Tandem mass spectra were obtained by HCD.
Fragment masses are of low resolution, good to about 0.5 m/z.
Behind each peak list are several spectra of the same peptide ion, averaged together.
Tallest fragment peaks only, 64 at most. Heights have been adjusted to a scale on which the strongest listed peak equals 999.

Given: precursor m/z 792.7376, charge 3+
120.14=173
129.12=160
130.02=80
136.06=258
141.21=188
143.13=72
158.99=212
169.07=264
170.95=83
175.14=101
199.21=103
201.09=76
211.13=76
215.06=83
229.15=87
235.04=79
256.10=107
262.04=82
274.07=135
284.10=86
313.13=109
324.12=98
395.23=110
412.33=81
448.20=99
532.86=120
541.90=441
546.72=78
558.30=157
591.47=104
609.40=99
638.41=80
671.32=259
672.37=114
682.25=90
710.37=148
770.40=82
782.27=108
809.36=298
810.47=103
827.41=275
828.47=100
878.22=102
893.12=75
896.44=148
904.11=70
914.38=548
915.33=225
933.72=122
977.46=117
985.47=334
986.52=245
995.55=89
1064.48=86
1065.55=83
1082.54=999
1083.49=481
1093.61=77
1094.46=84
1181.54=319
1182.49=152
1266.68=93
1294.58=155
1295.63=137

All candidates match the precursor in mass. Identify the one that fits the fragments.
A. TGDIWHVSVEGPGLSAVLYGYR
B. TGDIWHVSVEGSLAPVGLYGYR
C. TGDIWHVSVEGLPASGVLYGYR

Which one? C, TGDIWHVSVEGLPASGVLYGYR.

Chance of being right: 0.99
Fragment assignments:
m/z 136.06: Y immonium
m/z 175.14: y1+
m/z 256.10: b3-H2O+
m/z 274.07: b3+
m/z 395.23: y3+
m/z 541.90: y10++
m/z 558.30: y4+
m/z 591.47: b11++
m/z 671.32: y5+
m/z 672.37: y5+ iso1
m/z 682.25: a6+ or y13-H2O++
m/z 710.37: b6+
m/z 770.40: y6+
m/z 809.36: b7+
m/z 810.47: b7+ iso1
m/z 827.41: y7+
m/z 828.47: y7+ iso1
m/z 896.44: b8+
m/z 914.38: y8+
m/z 915.33: y8+ iso1
m/z 977.46: b9-H2O+
m/z 985.47: y9+
m/z 986.52: y9+ iso1
m/z 995.55: b9+ or y18++
m/z 1064.48: y10-H2O+
m/z 1082.54: y10+
m/z 1083.49: y10+ iso1
m/z 1181.54: b11+
m/z 1182.49: b11+ iso1
m/z 1294.58: b12+
m/z 1295.63: b12+ iso1